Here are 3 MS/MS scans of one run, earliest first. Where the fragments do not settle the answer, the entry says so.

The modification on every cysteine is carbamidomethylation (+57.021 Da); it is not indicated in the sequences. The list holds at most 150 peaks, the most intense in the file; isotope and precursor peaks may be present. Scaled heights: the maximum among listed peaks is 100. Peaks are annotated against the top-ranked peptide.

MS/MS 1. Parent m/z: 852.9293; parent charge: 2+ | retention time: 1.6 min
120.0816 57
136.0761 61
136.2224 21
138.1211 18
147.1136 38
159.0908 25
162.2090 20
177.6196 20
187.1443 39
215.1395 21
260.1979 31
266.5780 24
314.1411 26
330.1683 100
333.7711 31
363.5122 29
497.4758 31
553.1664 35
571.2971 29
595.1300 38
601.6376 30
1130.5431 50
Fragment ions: nothing assigned
First choice: unknown

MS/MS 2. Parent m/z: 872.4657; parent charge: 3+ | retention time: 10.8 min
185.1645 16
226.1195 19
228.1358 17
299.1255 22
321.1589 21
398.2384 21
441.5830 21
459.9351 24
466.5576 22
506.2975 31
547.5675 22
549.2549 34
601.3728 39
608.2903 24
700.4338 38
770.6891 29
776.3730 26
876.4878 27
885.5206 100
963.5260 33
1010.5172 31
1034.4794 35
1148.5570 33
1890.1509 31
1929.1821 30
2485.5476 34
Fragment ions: nothing assigned
First choice: unassigned

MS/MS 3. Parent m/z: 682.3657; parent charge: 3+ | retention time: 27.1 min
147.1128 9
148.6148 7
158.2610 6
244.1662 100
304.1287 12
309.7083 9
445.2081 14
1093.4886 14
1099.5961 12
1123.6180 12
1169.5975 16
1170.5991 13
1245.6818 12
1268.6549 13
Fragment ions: 147.1128 y1 +K, 244.1662 y2 +P, 1169.5975 y11, 1170.5991 y11 M+1
First choice: YKATLALDLANFSAHANPK (0.60)

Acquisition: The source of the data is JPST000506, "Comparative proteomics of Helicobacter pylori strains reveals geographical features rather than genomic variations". The sample: organism: Helicobacter pylori. The protease used was trypsin.